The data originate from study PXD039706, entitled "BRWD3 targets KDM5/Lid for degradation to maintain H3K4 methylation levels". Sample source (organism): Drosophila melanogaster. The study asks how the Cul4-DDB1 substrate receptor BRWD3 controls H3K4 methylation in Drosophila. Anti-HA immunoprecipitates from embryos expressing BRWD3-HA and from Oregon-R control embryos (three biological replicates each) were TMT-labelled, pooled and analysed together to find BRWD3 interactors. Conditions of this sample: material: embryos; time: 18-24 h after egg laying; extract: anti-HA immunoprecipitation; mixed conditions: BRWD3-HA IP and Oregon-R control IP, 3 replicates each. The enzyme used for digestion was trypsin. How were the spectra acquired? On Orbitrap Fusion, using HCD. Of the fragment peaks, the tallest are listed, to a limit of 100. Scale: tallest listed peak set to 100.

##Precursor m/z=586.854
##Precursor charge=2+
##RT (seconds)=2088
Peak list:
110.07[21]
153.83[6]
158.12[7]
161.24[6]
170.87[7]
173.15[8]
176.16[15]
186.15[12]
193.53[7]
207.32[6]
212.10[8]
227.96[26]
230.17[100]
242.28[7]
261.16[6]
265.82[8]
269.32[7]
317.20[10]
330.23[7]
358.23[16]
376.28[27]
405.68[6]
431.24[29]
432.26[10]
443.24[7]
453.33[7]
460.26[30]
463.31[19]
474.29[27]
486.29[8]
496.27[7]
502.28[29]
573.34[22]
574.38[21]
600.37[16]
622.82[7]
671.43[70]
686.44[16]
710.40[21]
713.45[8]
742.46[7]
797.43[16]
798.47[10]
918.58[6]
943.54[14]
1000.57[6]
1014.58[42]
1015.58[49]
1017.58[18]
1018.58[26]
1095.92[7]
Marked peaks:
y1 +K[+229.1629]	376.28
y3 +PT	574.38
y4 +P	671.43
y5 +A	742.46
b1 +[+229.1629]-S	317.20
b2 +N	431.24
b3 +A	502.28
b6 +PPT	797.43
a3	474.29
intact tag	230.17
Hits:
1. [+229.1629]-SNAPPTK[+229.1629] (0.98)
Observed mass: 1171.693 Da
Residues the ladder does not order: P5-T6